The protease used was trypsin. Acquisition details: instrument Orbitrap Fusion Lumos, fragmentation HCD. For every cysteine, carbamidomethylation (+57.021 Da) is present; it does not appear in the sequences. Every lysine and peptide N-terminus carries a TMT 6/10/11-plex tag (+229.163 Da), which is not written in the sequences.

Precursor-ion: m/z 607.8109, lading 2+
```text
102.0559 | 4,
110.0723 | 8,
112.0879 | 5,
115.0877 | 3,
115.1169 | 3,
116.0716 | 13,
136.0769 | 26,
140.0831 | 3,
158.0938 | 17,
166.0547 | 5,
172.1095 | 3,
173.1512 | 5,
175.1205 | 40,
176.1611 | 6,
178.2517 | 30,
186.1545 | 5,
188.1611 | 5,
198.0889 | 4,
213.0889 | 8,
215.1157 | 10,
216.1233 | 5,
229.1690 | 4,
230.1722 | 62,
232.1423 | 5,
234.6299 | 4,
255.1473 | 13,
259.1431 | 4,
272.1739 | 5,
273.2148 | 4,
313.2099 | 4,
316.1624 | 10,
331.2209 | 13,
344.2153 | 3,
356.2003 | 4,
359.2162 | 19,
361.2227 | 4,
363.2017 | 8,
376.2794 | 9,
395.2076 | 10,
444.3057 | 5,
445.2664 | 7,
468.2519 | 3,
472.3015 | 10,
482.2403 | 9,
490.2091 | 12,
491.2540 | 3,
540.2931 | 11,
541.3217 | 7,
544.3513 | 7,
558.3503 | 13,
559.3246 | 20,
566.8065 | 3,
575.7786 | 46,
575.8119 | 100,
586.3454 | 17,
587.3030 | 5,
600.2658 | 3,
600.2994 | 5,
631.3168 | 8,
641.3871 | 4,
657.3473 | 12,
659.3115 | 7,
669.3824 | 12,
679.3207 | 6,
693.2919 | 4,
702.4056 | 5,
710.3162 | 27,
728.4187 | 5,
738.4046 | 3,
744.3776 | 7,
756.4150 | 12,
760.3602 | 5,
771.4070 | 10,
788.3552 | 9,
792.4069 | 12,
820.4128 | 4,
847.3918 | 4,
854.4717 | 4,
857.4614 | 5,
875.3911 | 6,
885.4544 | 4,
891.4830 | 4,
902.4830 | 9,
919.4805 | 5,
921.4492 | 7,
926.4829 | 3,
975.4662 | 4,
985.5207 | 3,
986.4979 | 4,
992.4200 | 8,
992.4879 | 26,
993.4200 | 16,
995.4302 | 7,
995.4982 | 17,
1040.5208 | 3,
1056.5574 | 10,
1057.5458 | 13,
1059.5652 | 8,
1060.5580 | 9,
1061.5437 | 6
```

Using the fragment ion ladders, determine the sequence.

For the precursor at m/z 607.8109 in charge state 2+, the neutral mass is 1213.607 Da.

We read the y series from the C-terminus, starting from water plus a proton (19.018):
y1 175.1205: +156.1027 = R
y2 232.1423: +57.0218 = G
y3 395.2076: +163.0653 = Y
y4 482.2403: +87.0327 = S
Final y -> MH+: 732.37 = a gap (residues unknown)

b-ion ladder, read starting at the N-terminus, from a single proton (1.007):
b1 359.2162: +358.2089 = E with the terminal +229.16
b2 472.3015: +113.0853 = L/I
b3 586.3454: +114.0439 = N
b5 820.4128: +234.0674 = a gap that may be M(+15.99) + S (this step gives no order)
Between the last b ion and the whole peptide (MH+ - H2O): 376.19 = a gap (residues unknown)

Given the precursor mass, the b ion at 586.3454 and the y ion at 482.2403 break bonds that are 147.04 apart: M(+15.99)

Assigned peptide ELNM(+15.99)SYGR, theoretical mass 1213.596 Da. Caveat: nothing in these steps tells L from I.

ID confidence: 0.99
Fragment ions:
- Imm-E, 102.0559
- Imm-R-NH3, 112.0879
- Imm-Y, 136.0769
- y1-NH3, 158.0938
- y1, 175.1205
- y2-NH3, 215.1157
- cleaved tag, 230.1722
- y2, 232.1423
- a1, 331.2209
- b1, 359.2162
- y3, 395.2076
- a2, 444.3057
- b2, 472.3015
- y4, 482.2403
- a3, 558.3503
- prec-CH4SO^2, 575.8119
- b3, 586.3454
- b4-CH4SO, 669.3824
- y6-CH4SO, 679.3207
- b5-CH4SO, 756.4150
- y7-CH4SO, 792.4069
- b5, 820.4128
- b6-CH4SO, 919.4805
Probably co-isolated: TNPDSLSPR (2+), giving y2 272.1739, b2 445.2664, y5 559.3246, b4 657.3473, b5 744.3776, y7 771.4070, b6 857.4614, y8 885.4544